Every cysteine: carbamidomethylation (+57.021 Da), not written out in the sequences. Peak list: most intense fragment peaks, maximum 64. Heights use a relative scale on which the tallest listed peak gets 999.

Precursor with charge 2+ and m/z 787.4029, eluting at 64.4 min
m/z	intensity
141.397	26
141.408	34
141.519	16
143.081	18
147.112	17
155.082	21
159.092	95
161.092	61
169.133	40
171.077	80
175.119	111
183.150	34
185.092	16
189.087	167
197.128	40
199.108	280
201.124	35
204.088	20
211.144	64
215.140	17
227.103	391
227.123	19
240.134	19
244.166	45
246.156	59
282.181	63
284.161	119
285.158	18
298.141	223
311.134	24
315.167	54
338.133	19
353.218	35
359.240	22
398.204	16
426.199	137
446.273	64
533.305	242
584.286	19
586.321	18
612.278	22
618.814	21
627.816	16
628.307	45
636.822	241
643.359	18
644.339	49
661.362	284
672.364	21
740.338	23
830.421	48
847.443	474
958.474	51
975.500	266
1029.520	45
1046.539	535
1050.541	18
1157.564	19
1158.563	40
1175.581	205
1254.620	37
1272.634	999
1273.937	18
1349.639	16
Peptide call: TSIPEAQWQSSLAR - 99%
Elemental formula: C68H108N20O23
Precursor error: +1.0 ppm
Explained intensity: 88%
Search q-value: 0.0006
Source protein: Fatty acid synthase (FASN, F7DDN1)
Residues: 793-806
Organism: Equus caballus
Measured neutral mass: 1572.791 Da
Peptide ends: one end was not made by the enzyme
Ions assigned: 175.119 (y1); 246.156 (y2); 359.240 (y3); 446.273 (y4); 533.305 (y5); 661.362 (y6); 847.443 (y7); 975.500 (y8); 1046.539 (y9); 1175.581 (y10); 1272.634 (y11); 636.822 (y11++); 189.087 (b2); 644.339 (y6-NH3); 830.421 (y7-NH3); 958.474 (y8-NH3); 1029.520 (y9-NH3); 1157.564 (y10-H2O); 1158.563 (y10-NH3); 1254.620 (y11-H2O); 627.816 (y11-H2O++); 628.307 (y11-NH3++); 171.077 (b2-H2O); 284.161 (b3-H2O); 161.092 (a2); 183.150 (int IP-CO); 199.108 (int PE-CO); 201.124 (int SI); 211.144 (int IP); 227.103 (int PE); 298.141 (int PEA); 426.199 (int PEAQ); 612.278 (int PEAQW); 740.338 (int PEAQWQ); 159.092 (imm(W))

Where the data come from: The sample originates from Equus caballus. The sample was digested using trypsin. Ions fragmented via HCD.